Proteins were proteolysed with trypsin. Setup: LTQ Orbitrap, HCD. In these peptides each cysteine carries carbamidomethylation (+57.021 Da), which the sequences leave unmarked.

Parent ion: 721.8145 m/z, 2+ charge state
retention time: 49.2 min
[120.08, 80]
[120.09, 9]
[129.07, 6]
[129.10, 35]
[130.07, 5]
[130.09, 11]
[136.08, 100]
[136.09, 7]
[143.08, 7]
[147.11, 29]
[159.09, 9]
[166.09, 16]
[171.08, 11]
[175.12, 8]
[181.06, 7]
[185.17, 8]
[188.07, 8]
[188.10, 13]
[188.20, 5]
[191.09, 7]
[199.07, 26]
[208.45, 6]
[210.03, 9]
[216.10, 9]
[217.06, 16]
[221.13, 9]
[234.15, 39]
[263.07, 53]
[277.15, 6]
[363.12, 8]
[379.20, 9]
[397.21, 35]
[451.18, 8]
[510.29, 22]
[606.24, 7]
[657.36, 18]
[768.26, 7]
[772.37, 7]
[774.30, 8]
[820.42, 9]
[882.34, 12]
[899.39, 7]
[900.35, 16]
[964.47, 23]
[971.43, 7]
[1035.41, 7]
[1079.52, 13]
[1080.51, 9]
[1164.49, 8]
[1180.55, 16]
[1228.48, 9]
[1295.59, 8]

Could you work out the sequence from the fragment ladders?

Since the precursor at m/z 721.8145 has charge 2+, its neutral mass is 1441.614 Da.

With water plus a proton (19.018) as the starting point, the y ladder from the C-terminus reads:
y1 147.11: +128.09 = K
y2 234.15: +87.04 = S
y3 397.21: +163.06 = Y
y4 510.29: +113.08 = L/I
y5 657.36: +147.07 = F
y6 820.42: +163.06 = Y
y8 964.47: +144.05 = maybe G + S; order not shown
y10 1180.55: +216.08 = maybe D + T, or E + S; order not shown
y11 1295.59: +115.04 = D
Interval from the last y ion to the full peptide (MH+): 147.03 = M(+15.99)

Partial sequence: M[Oxidation]D(216.08 Da)(144.05 Da)YFLYSK. L = Leu or Ile.

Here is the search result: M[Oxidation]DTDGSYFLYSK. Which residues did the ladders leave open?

216.08 Da is TD, whose residues add up to 216.075.
144.05 Da is GS, whose residues add up to 144.053.
Peptide mass: 1441.607 Da (calculated).

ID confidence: high, 99%
Assigned peaks: immonium F (120.08); y1-H2O (129.10); y1-NH3 (130.09); immonium Y (136.08); y1 (147.11); b2-CH4SO (199.07); y2 (234.15); b2 (263.07); internal-LY (277.15); y3-H2O (379.20); y3 (397.21); y4 (510.29); y5 (657.36); b7-H2O (768.26); y6 (820.42); y8 (964.47); y9 (1079.52); y10 (1180.55); y11 (1295.59)